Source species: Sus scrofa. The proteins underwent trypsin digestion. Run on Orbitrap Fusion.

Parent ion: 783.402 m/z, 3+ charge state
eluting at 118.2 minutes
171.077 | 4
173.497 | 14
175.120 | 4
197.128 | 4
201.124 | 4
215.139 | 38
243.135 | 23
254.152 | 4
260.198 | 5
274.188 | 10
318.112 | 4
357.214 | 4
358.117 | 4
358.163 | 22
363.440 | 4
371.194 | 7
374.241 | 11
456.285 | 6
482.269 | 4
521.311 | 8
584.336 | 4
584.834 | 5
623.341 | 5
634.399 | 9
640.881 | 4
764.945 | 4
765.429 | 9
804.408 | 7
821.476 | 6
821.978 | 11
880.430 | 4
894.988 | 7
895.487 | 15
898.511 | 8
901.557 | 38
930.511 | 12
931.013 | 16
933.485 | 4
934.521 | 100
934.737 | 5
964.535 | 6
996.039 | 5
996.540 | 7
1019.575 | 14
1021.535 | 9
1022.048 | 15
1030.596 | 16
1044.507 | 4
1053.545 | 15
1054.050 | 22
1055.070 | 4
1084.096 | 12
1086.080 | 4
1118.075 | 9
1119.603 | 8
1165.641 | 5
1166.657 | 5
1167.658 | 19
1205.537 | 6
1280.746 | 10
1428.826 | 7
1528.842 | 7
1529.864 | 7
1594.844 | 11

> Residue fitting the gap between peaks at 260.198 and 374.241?
The step is 114.043; asparagine (N) has residue mass 114.043 and matches it.

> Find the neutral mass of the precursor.
2347.184 Da, obtained as 3 × (m/z − 1.00728).

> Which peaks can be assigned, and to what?
260.198 -> y(2) +LK; 374.241 -> y(3) +N; 521.311 -> y(4) +F; 634.399 -> y(5) +L; 901.557 -> y(8) +PAV; 1030.596 -> y(9) +E; 1167.658 -> y(10) +H; 584.336 -> y(10) 2+; 1280.746 -> y(11) +L; 640.881 -> y(11) 2+; 1528.842 -> y(13) +TF; 821.476 -> y(14) 2+ +L; 894.988 -> y(15) 2+ +M[+15.9949]; 930.511 -> y(16) 2+ +A; 996.039 -> y(17) 2+ +M; 1053.545 -> y(18) 2+ +D; 1118.075 -> y(19) 2+ +E; 243.135 -> b(2) +IE; 358.163 -> b(3) +D; 357.214 -> y(3)-NH3; 898.511 -> y(16)-CH4SO 2+; 215.139 -> a(2); 318.112 -> DMA internal; 584.834 -> y(10) 2+ isotope; 821.978 -> y(14) 2+ isotope; 931.013 -> y(16) 2+ isotope; 996.540 -> y(17) 2+ isotope; 1054.050 -> y(18) 2+ isotope

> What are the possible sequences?
IEDMAM[+15.9949]LTFLHEPAVLFNLK
ID confidence: very strong

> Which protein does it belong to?
Myosin-6 (MYH6, A0A5G2R2R6), residues 87 to 106 (other genes whose proteins hold it: 5).